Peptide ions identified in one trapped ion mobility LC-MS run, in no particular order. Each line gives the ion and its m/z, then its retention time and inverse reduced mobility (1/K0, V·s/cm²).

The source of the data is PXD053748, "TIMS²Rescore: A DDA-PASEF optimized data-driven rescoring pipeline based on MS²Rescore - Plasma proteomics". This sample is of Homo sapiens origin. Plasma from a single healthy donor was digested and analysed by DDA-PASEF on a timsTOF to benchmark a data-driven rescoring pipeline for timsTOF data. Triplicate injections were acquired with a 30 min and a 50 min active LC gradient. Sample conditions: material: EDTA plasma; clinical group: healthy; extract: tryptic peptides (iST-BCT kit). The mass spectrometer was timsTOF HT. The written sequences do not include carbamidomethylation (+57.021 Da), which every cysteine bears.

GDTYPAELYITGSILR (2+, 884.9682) RT 31.8 min; 1/K0 = 1.101
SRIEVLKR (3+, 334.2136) RT 11.8 min; 1/K0 = 0.685
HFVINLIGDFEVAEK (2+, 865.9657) RT 31.9 min; 1/K0 = 1.109
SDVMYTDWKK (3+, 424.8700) RT 18.3 min; 1/K0 = 0.752
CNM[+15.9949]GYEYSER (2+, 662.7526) RT 11.8 min; 1/K0 = 0.928
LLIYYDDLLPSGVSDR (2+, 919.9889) RT 32.0 min; 1/K0 = 1.138
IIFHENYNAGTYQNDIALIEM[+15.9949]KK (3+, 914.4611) RT 26.2 min; 1/K0 = 1.082
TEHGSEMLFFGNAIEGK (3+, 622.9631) RT 28.2 min; 1/K0 = 0.832
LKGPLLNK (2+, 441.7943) RT 15.5 min; 1/K0 = 0.805
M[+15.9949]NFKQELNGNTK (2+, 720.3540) RT 13.0 min; 1/K0 = 0.965
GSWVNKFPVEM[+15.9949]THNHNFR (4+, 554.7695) RT 19.5 min; 1/K0 = 0.824
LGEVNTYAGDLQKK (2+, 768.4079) RT 18.0 min; 1/K0 = 1.043
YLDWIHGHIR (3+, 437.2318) RT 23.3 min; 1/K0 = 0.742
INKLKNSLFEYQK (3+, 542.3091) RT 18.8 min; 1/K0 = 0.833
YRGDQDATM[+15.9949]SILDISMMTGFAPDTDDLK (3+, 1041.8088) RT 32.3 min; 1/K0 = 1.069
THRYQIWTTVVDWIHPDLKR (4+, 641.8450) RT 30.5 min; 1/K0 = 0.852
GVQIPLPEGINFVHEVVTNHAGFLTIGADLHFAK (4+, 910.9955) RT 33.0 min; 1/K0 = 1.139